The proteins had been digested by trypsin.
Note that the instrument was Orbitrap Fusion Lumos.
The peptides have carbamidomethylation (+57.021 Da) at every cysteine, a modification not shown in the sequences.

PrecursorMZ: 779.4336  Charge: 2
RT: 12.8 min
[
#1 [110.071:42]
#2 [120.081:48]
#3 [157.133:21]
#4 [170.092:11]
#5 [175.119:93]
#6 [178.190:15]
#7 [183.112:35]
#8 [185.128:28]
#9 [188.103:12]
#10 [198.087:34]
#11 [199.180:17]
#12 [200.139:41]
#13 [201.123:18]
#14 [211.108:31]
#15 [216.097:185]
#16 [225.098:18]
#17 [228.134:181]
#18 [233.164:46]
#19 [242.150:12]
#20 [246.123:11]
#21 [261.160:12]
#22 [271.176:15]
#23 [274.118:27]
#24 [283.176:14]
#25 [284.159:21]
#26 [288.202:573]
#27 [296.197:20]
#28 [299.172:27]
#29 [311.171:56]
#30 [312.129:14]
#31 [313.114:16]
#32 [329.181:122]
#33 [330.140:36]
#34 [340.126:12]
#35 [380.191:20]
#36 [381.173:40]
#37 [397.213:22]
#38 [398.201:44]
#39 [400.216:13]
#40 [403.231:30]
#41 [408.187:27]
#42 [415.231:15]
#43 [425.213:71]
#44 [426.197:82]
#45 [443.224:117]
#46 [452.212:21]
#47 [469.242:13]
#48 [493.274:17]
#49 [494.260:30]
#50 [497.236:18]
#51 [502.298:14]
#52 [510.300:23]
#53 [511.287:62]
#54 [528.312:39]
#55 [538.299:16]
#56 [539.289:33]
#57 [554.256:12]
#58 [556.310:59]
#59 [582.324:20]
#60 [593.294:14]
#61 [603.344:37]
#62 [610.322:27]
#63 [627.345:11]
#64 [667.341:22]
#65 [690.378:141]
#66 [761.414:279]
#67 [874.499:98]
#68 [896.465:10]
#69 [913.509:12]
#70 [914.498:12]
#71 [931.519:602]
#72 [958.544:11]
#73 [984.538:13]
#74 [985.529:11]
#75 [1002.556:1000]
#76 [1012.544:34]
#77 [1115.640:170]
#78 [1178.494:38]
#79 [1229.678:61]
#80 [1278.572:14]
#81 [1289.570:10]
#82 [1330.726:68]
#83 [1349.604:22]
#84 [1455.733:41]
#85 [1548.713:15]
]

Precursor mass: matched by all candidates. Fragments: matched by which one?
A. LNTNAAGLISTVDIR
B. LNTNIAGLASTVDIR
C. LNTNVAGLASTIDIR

It is B, LNTNIAGLASTVDIR.

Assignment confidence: 99%
Assigned peaks: [(175.119, "y1"), (288.202, "y2"), (403.231, "y3"), (502.298, "y4"), (603.344, "y5"), (690.378, "y6"), (761.414, "y7"), (874.499, "y8"), (931.519, "y9"), (1002.556, "y10"), (1115.640, "y11"), (1229.678, "y12"), (1330.726, "y13"), (228.134, "b2"), (329.181, "b3"), (443.224, "b4"), (556.310, "b5"), (627.345, "b6"), (271.176, "y2-NH3"), (913.509, "y9-H2O"), (914.498, "y9-NH3"), (984.538, "y10-H2O"), (985.529, "y10-NH3"), (211.108, "b2-NH3"), (311.171, "b3-H2O"), (425.213, "b4-H2O"), (426.197, "b4-NH3"), (538.299, "b5-H2O"), (610.322, "b6-NH3"), (667.341, "b7-NH3"), (200.139, "a2"), (415.231, "a4"), (528.312, "a5"), (157.133, "internal IA-CO"), (183.112, "internal TV-H2O"), (185.128, "internal IA"), (188.103, "internal NT-CO"), (198.087, "internal NT-H2O"), (201.123, "internal TV"), (216.097, "internal NT"), (242.150, "internal IAG"), (299.172, "internal NIA"), (312.129, "internal NTN-H2O"), (330.140, "internal NTN"), (400.216, "internal TNIA")]